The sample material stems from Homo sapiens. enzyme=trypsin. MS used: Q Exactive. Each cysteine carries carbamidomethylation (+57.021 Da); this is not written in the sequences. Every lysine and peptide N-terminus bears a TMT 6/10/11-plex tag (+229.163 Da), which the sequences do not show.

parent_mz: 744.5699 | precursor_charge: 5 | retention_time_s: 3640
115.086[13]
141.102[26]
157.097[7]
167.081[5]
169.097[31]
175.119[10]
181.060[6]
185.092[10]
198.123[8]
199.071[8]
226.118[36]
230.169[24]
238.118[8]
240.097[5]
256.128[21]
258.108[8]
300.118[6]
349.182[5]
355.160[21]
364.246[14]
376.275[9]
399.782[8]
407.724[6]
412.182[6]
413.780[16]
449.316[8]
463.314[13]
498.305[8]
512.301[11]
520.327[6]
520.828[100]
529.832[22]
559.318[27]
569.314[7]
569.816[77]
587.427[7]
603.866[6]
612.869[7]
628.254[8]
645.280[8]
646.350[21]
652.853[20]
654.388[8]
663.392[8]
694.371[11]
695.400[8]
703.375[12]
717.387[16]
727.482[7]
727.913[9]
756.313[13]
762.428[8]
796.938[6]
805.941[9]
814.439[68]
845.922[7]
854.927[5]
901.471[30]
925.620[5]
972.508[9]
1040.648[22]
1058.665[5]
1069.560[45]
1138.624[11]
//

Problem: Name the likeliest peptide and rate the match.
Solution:
1) KAS[+79.9663]VVDPSTESSPAPQEGSEQPASPASPLSSR (prob. 0.99)

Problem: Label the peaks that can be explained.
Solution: 141.102 = internal-PA-CO, 157.097 = internal-PS-CO, 167.081 = internal-PS-H2O, 169.097 = internal-PA, 175.119 = y1, 185.092 = internal-PS, 198.123 = internal-PQ-CO, 226.118 = internal-PQ, 230.169 = tag ion, 238.118 = internal-SPA-H2O, 240.097 = internal-QE-H2O, 256.128 = internal-SPA, 258.108 = internal-QE, 300.118 = internal-DPS, 349.182 = y3, 355.160 = internal-PQE, 364.246 = b3-H3PO4++, 407.724 = y8++, 412.182 = internal-PQEG, 413.780 = b4-H3PO4++, 463.314 = b5-H3PO4++, 512.301 = b5++, 520.828 = b6-H3PO4++, 559.318 = y5, 569.816 = b6++, 587.427 = b1, 612.869 = b8-H3PO4++, 628.254 = internal-PQEGSE, 646.350 = y6, 652.853 = b8-H2O++, 663.392 = b9-H3PO4++, 703.375 = b9-H2O++, 717.387 = y7, 727.482 = b3-H3PO4, 727.913 = b10-H3PO4++, 814.439 = y8, 854.927 = b12-H2O++, 901.471 = y9, 925.620 = b5-H3PO4, 972.508 = y10, 1040.648 = b6-H3PO4, 1069.560 = y11, 1138.624 = b6